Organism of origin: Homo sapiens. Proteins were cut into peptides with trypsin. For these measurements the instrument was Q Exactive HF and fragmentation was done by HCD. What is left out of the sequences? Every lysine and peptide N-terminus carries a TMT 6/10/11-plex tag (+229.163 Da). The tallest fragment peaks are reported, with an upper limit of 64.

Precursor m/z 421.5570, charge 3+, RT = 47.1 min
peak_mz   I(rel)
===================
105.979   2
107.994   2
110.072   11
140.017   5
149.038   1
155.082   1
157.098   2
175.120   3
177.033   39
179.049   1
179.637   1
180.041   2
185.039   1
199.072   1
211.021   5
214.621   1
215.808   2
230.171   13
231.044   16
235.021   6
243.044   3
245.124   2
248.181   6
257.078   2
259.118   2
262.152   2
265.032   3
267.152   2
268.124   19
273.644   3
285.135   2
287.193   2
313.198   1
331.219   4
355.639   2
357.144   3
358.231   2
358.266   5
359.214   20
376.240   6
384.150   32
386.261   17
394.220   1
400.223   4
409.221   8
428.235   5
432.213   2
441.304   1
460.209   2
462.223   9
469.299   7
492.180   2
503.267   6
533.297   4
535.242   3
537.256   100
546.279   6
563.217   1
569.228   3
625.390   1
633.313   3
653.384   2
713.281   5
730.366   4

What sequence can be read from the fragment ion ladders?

Precursor m/z 421.5570 at 3+ works out to 1261.649 Da neutral mass.

y series, reading in from the C-terminus, initial value water plus a proton (19.018):
y1 175.120: +156.102 = R
y2 262.152: +87.032 = S
y3 409.221: +147.069 = F
y4 546.279: +137.058 = H
y5 633.313: +87.034 = S
y6 730.366: +97.053 = P
Delta mass, final y ion to intact peptide (MH+): 532.29 = a gap that fits M(+15.99) + R, after taking off the terminal +229.16 (order open)

b-ion ladder, read starting at the N-terminus, from a single proton (1.007):
b1 287.193: +286.186 = G with the terminal +229.16
b2 386.261: +99.068 = V
b3 533.297: +147.036 = M(+15.99)

Peptide match GVM[Oxidation]PSHFSR; calc. mass 1261.644 Da.

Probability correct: 0.99
Assigned peaks:
ion	m/z
H immonium	110.072
y1	175.120
intact tag	230.171
y2-NH3	245.124
y2	262.152
y4++	273.644
b1	287.193
a2	358.266
b2	386.261
precursor-CH4SO+++	400.223
y3	409.221
b3-CH4SO	469.299
b3	533.297
y4	546.279
y5	633.313
b5-CH4SO	653.384
y6	730.366